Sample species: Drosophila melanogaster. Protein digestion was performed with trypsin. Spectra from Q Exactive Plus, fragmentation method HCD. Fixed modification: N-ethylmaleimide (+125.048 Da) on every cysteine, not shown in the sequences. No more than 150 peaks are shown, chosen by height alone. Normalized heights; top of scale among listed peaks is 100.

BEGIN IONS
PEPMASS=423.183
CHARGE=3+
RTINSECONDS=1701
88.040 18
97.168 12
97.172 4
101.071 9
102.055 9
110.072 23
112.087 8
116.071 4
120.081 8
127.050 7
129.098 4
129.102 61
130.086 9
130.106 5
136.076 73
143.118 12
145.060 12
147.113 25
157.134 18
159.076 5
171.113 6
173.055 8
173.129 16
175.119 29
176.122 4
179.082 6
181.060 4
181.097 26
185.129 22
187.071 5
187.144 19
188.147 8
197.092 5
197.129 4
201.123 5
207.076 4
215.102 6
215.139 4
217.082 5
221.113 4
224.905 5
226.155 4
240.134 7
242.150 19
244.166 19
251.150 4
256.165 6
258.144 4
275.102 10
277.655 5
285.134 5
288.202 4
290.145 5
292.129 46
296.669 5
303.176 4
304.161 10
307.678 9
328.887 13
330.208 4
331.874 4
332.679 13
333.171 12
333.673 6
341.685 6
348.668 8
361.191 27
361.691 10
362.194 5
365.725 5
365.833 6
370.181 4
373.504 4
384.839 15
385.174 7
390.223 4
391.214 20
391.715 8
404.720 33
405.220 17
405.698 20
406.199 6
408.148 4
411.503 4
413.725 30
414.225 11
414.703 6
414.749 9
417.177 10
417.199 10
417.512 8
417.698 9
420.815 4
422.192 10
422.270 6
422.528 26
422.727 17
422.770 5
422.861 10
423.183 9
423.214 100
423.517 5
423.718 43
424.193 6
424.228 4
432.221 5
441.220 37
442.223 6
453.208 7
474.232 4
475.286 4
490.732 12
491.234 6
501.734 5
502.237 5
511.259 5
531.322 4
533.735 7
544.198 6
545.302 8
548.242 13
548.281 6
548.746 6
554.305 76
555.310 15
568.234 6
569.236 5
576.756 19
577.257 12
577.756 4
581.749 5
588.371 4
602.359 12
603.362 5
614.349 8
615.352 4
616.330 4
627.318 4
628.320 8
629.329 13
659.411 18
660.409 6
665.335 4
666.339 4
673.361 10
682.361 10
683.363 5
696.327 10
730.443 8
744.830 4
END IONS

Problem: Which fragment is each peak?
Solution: y1 +R at 175.119; y2 +D at 290.145; y3 +Y at 453.208; y4 +D at 568.234; y5 +K at 696.327; y5 2+ at 348.668; y6 2+ +H at 417.199; y7 2+ +F at 490.732; y8 2+ +D at 548.242; y8 3+ at 365.833; y9 2+ +G at 576.756; y9 3+ at 384.839; b2 +DG at 173.055; a1 at 88.040; a2 at 145.060; p-H2O 3+ at 417.177; p 3+ at 423.183; immonium H at 110.072; immonium R-NH3 at 112.087; immonium F at 120.081; immonium Y at 136.076; y1 13C at 176.122; y9 3+ 13C at 385.174; p-H2O 3+ 13C at 417.512; y6 2+ 13C at 417.698; p 3+ 13C at 423.517; y7 2+ 13C at 491.234; y8 2+ 13C at 548.746; y9 2+ 13C at 577.257; y9 2+ 13C2 at 577.756

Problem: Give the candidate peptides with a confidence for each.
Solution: DGDFHKDYDR
Match probability: 99%
Other possibilities: n/a
Apparently also in the isolation window: LAAIEAKK, charge 2, m/z 422.27; its peaks: y1 at 147.113; b2 at 185.129; b3 at 256.165; y4 at 475.286; y5 at 588.371; y6 at 659.411; y7 at 730.443